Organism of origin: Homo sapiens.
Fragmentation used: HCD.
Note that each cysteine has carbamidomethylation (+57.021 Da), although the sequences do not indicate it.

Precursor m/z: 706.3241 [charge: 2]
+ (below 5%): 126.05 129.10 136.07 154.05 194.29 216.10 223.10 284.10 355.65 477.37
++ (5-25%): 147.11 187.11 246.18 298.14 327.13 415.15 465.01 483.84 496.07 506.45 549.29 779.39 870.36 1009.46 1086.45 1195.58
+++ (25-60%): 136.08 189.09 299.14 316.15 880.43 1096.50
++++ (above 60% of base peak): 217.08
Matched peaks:
ion	m/z
y1 +K	147.11
y2 +V	246.18
y5 +STD	549.29
y8 +TTE	880.43
y9 +E	1009.46
y10 +S	1096.50
b2 +SE	217.08
b3 +V	316.15
y1-H2O	129.10
b3-H2O	298.14
a2	189.09
internal-VS	187.11
Candidate sequences:
1) SEVSETTESTDVK - 99%
Modified residues: none
Chemical formula: C56H94N14O28
Theoretical neutral mass: 1410.6362 Da
Backbone bonds with an ion: 7 of 12
From protein: N-alpha-acetyltransferase 10 (NAA10, P41227)
Organism: Homo sapiens
Precursor neutral mass: 1410.634 Da
Order taken from the database: S1-E2, T6-E8, S9-D11